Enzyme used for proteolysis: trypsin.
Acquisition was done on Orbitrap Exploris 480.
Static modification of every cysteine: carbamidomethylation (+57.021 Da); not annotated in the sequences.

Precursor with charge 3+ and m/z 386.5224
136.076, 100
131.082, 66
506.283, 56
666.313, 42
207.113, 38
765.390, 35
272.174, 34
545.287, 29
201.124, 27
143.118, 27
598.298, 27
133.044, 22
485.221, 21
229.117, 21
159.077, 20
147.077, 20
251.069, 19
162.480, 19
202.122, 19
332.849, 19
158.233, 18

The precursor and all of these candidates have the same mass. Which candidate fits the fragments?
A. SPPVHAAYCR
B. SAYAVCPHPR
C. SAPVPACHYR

Best fit: B

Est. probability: 0.99
Assignments:
mz,ion
131.082,a2
133.044,imm(C(cam))
136.076,imm(Y)
159.077,b2
272.174,y2
506.283,y4
666.313,y5
765.390,y6